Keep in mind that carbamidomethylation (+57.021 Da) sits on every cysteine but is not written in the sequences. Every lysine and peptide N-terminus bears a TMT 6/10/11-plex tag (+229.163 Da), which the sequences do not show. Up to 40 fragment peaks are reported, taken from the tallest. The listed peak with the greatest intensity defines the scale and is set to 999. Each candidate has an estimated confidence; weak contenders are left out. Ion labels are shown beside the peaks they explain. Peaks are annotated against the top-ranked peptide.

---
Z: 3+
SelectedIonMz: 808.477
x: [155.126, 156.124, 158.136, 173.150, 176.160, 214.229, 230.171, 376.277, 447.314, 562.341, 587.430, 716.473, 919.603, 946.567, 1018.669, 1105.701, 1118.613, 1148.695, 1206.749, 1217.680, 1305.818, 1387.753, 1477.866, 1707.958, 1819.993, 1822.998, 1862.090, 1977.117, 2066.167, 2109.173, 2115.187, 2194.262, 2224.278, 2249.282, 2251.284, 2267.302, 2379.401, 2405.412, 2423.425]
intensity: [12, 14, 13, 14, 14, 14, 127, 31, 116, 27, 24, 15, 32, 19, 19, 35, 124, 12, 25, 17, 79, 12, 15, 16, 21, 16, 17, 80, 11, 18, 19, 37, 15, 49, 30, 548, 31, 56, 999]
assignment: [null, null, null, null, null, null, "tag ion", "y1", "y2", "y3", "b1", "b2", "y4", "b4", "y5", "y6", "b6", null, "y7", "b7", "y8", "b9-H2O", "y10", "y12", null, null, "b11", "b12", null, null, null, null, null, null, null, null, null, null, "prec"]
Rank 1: KETEGDVTSVKDAK
Confidence: almost certain
PTMs: only the fixed ones | Elemental formula: C94[13C]16H187N21[15N]4O34 | Share of listed intensity explained: 66% | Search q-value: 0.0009 | Organism: Homo sapiens | Order not shown by the fragments: T3-E4, G5-D6

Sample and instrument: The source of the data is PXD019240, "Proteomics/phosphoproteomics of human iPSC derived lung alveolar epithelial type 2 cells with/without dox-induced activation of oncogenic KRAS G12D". Sample origin: Homo sapiens. Proteins were cut into peptides with trypsin. Which instrument? Q Exactive HF-X. Note that fragments of known charge are reported as if singly charged.